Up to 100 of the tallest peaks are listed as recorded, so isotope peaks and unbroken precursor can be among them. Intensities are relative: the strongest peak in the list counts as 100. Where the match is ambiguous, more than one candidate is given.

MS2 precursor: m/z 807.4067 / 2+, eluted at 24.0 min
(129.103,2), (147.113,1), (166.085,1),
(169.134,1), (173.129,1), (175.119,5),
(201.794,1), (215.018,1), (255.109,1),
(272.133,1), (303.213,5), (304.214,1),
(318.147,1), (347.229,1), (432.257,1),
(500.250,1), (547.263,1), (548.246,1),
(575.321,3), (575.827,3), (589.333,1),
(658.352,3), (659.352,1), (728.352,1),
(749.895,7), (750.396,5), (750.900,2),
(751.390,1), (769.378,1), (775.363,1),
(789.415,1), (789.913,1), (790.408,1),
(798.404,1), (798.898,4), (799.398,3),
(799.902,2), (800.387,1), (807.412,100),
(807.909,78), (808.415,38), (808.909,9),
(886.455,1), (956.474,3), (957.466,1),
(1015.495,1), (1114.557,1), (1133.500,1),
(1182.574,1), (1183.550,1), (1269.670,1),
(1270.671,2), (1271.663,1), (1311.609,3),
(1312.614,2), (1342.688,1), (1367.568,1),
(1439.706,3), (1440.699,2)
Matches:
#1 DRVEVEVEPEEKR | 99%
Modifications: none
Calculated monoisotopic mass: 1612.8057 Da
Intensity explained: 93%
Cleavages seen: 9 of 12
Precursor neutral mass: 1612.799 Da
Fragment matches:
  175.119 y1
  255.109 b2-17
  272.133 b2
  303.213 y2
  304.214 y2 13C
  432.257 y3
  500.250 b4
  658.352 y5
  659.352 y5 13C
  728.352 b6
  749.895 y12^2+
  750.396 y12^2+ 13C
  750.900 y12^2+ 13C2
  769.378 y6-18
  798.404 prec-18^2+
  798.898 prec-17^2+
  799.398 prec-17^2+ 13C
  799.902 prec-17^2+ 13C2
  807.412 prec^2+
  807.909 prec^2+ 13C
  808.415 prec^2+ 13C2
  808.909 prec^2+ 13C3
  886.455 y7
  956.474 b8
  1015.495 y8
  1114.557 y9
  1182.574 b10
  1311.609 b11
  1312.614 b11 13C
  1342.688 y11
  1439.706 b12
  1440.699 b12 13C

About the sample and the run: Organism: Nasonia vitripennis. Cleaved with trypsin. The instrument in this experiment was Q Exactive HF.